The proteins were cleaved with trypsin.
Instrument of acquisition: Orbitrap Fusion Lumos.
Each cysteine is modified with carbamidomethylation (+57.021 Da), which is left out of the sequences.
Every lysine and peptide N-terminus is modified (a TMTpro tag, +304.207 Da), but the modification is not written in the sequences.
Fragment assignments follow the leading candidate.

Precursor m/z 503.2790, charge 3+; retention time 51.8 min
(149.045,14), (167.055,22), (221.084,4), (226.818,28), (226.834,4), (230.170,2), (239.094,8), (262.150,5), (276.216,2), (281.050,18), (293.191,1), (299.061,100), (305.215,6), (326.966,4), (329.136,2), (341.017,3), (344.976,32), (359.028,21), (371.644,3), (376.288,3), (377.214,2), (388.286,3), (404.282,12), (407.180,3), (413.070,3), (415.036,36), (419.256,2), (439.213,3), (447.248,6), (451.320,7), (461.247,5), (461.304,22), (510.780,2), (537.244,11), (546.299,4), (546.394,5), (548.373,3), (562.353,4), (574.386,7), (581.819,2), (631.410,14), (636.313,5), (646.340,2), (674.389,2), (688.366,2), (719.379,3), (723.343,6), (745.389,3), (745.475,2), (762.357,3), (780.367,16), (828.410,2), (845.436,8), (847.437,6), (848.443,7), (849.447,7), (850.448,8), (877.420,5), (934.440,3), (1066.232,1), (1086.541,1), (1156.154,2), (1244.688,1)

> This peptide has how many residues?
12 amino acid residues.

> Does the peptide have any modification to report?
None.

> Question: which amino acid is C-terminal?
R = arginine.

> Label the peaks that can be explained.
461.304 b2
780.367 y7
631.410 b4
404.282 b1
537.244 y4
574.386 b3
723.343 y6
305.215 whole tag
546.394 a3
877.420 y8
636.313 y5
376.288 a1
439.213 y8 2+
762.357 y7-H2O
934.440 y9
377.214 y3
1086.541 y11-H2O

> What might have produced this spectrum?
VGIGPGSVCTTR, 99%

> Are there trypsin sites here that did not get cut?
Count: 0.

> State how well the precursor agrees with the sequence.
The mass error is +0.2 ppm, as the calculated m/z is 503.2789.

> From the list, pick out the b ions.
b1, b2, b3 and b4.

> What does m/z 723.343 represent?
That's y6 at m/z 723.343, in other words the last 6 residues (SVCTTR), charge 1+.